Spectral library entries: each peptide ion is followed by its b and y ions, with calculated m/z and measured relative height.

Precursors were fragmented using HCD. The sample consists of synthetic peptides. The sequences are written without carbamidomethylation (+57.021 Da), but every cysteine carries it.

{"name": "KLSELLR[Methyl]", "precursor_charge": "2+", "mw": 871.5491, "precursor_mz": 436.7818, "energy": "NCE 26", "mz": [189.135, 242.186, 302.219, 415.303, 544.345, 631.377, 684.429, 744.461], "abundance": [7, 9, 3, 7, 7, 100, 1, 59], "ion": ["y1", "b2", "y2", "y3", "y4", "y5", "b6", "y6"]}

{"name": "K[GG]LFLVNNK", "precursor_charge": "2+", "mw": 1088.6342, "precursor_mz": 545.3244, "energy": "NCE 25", "mz": [147.113, 261.156, 356.229, 375.199, 474.267, 503.298, 587.351, 616.382, 715.450, 734.420, 829.493, 847.504, 943.536], "abundance": [5, 9, 33, 26, 23, 23, 30, 15, 21, 100, 7, 15, 5], "ion": ["y1", "y2", "b2", "y3", "y4", "b3", "y5", "b4", "b5", "y6", "b6", "y7", "b7"]}

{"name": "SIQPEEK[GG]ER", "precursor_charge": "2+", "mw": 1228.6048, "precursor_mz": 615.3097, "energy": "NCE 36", "mz": [175.119, 201.123, 304.162, 329.182, 451.222, 546.299, 675.342, 804.385, 901.437, 1029.496], "abundance": [8, 13, 3, 3, 9, 8, 12, 12, 100, 9], "ion": ["y1", "b2", "y2", "b3", "y6^2", "y3", "y4", "y5", "y6", "y7"]}

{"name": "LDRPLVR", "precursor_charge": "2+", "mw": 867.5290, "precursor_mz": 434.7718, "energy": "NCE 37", "mz": [175.119, 229.118, 242.666, 274.187, 298.182, 320.716, 378.230, 385.219, 387.271, 482.272, 484.324, 595.356, 694.425], "abundance": [86, 10, 8, 7, 2, 89, 7, 28, 9, 4, 100, 34, 13], "ion": ["y1", "b2", "y4^2", "y2", "b5^2", "y5^2", "y6^2", "b3", "y3", "b4", "y4", "b5", "b6"]}

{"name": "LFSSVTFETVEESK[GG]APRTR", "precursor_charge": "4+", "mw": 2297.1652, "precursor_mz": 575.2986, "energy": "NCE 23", "mz": [175.119, 261.160, 300.682, 348.192, 396.542, 421.751, 429.565, 435.224, 463.248, 465.267, 506.262, 529.789, 534.292, 555.285, 588.967, 594.310, 621.990, 635.340, 643.844, 651.001, 675.009, 680.012, 694.368, 729.034, 758.889, 782.408, 832.424, 882.947, 911.451, 932.482, 975.998, 1012.499], "abundance": [3, 32, 1, 4, 2, 2, 8, 2, 10, 9, 3, 25, 5, 8, 13, 100, 17, 5, 39, 4, 4, 45, 58, 7, 38, 3, 36, 52, 3, 12, 6, 3], "ion": ["y1", "b2", "y5^2", "b3", "y9^3", "y6^2", "y10^3", "b4", "y11^3", "y7^2", "y12^3", "y8^2", "b5", "y13^3", "y14^3", "y9^2", "y15^3", "b6", "y10^2", "y16^3", "b17^3", "y17^3", "y11^2", "y18^3", "y12^2", "b7", "y13^2", "y14^2", "b8", "y15^2", "y16^2", "b9"]}

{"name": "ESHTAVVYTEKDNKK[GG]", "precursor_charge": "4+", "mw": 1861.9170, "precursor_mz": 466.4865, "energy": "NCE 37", "mz": [252.150, 261.156, 354.141, 373.711, 389.251, 438.233, 455.188, 488.757, 503.294, 526.226, 570.288, 618.321, 625.294, 724.362, 746.416, 875.458, 976.506], "abundance": [7, 56, 26, 25, 40, 17, 34, 48, 36, 100, 49, 58, 98, 19, 49, 25, 24], "ion": ["y3^2", "y1", "b3", "y5^2", "y2", "y6^2", "b4", "y7^2", "y3", "b5", "y8^2", "y4", "b6", "b7", "y5", "y6", "y7"]}

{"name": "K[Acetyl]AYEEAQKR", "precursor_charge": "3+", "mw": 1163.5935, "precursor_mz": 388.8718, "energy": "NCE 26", "mz": [175.119, 242.150, 251.658, 303.214, 316.180, 380.701, 405.213, 431.272, 462.233, 497.751, 502.310, 534.256, 631.352, 663.298, 760.395], "abundance": [12, 17, 16, 15, 10, 18, 13, 24, 100, 92, 29, 11, 36, 7, 29], "ion": ["y1", "b2", "y4^2", "y2", "y5^2", "y6^2", "b3", "y3", "y7^2", "y8^2", "y4", "b4", "y5", "b5", "y6"]}

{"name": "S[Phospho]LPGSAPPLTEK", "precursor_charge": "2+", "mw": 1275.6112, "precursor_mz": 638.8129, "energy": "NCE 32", "mz": [147.113, 276.155, 342.700, 377.203, 498.772, 587.340, 684.393, 755.430, 842.462, 899.483, 996.536], "abundance": [7, 3, 4, 7, 100, 9, 80, 16, 21, 50, 27], "ion": ["y1", "y2", "y6^2", "y3", "y10^2", "y5", "y6", "y7", "y8", "y9", "y10"]}

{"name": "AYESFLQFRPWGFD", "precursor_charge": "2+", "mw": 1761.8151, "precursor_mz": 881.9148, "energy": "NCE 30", "mz": [235.108, 281.113, 364.150, 451.182, 598.251, 621.267, 777.368, 924.436, 1052.495, 1142.563, 1165.579, 1312.647, 1399.679, 1528.722], "abundance": [85, 12, 26, 15, 15, 42, 49, 88, 100, 39, 88, 34, 55, 27], "ion": ["b2", "y2", "b3", "b4", "b5", "y5", "y6", "y7", "y8", "b9", "y9", "y10", "y11", "y12"]}

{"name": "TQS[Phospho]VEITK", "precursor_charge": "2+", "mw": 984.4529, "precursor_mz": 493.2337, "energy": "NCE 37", "mz": [147.113, 230.114, 248.160, 361.245, 397.112, 490.287, 589.356, 756.354], "abundance": [67, 32, 100, 43, 4, 42, 24, 9], "ion": ["y1", "b2", "y2", "y3", "b3", "y4", "y5", "y6"]}

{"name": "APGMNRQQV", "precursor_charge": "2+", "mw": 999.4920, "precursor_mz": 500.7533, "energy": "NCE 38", "mz": [118.086, 169.097, 226.119, 374.203, 465.235, 530.305, 644.347, 755.362, 775.388, 832.409, 883.420, 929.462], "abundance": [2, 8, 7, 1, 17, 4, 21, 2, 16, 100, 1, 11], "ion": ["y1", "b2", "b3", "y3", "y8^2", "y4", "y5", "b7", "y6", "y7", "b8", "y8"]}

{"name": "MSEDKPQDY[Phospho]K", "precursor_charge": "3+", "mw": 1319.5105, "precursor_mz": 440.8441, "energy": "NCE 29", "mz": [147.113, 219.080, 365.644, 390.142, 429.691, 487.205, 505.169, 551.726, 595.242, 633.228, 730.281, 858.376, 973.403], "abundance": [8, 5, 6, 55, 12, 16, 15, 4, 59, 4, 100, 6, 11], "ion": ["y1", "b2", "y5^2", "y2", "y6^2", "y7^2", "y3", "y8^2", "y9^2", "y4", "y5", "y6", "y7"]}

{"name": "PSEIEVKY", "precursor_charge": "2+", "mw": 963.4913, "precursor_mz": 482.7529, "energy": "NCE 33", "mz": [182.081, 185.092, 310.176, 314.135, 392.216, 409.245, 427.219, 556.261, 651.371, 655.330, 780.414, 783.425, 867.446], "abundance": [45, 45, 100, 89, 3, 36, 44, 95, 16, 23, 19, 2, 49], "ion": ["y1", "b2", "y2", "b3", "b7^2", "y3", "b4", "b5", "y5", "b6", "y6", "b7", "y7"]}